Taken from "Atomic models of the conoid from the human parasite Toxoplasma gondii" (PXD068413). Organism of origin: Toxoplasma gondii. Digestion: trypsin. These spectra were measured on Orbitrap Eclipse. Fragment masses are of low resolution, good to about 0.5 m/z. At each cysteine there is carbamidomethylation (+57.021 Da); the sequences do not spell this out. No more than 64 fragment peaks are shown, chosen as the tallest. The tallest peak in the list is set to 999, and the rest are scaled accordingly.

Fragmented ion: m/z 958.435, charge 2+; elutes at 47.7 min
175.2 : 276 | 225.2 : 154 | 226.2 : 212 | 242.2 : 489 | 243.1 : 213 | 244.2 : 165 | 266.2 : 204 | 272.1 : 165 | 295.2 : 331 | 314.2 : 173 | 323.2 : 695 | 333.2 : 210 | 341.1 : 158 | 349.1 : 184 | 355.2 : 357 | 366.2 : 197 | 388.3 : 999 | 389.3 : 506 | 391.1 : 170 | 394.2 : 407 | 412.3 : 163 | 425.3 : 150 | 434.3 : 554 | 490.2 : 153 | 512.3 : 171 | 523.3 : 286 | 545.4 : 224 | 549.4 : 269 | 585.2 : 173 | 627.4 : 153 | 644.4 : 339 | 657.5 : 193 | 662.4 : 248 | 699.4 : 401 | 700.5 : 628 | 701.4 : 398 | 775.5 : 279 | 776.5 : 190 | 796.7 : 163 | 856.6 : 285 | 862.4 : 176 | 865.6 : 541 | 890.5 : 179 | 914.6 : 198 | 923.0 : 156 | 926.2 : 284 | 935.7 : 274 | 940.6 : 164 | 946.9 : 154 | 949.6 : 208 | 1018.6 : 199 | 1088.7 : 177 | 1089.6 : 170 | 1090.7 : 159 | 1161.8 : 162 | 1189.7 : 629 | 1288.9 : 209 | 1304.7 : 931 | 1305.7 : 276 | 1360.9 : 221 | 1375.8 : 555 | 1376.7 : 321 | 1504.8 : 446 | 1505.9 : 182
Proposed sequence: EGPGAEADGNQDLLDTASR 0.99
PTMs: none
Calculated mass: 1914.8555 Da
Bonds covered: 14 of 18
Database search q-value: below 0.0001
Neutral mass: 1914.855 Da
Stretches of unproven order: E1-G2, P3-G4, G9-N10, A17-S18
Fragment assignments: y12 = 1304.7; b4-H2O = 323.2; y11 = 1189.7; y13 = 1375.8; y4 = 434.3; y17++ = 865.6; y14 = 1504.8; b5-H2O = 394.2; y13 iso1 = 1376.7; b6-H2O = 523.3; y17-H2O++ = 856.6; y7 = 775.5; y1 = 175.2; y12 iso1 = 1305.7; y5 = 549.4; y6 = 662.4; y3 = 333.2; precursor-H2O++ = 949.6; b3-H2O = 266.2; y9 = 1018.6; y14 iso1 = 1505.9; y8 = 890.5; b5 = 412.3; b4 = 341.1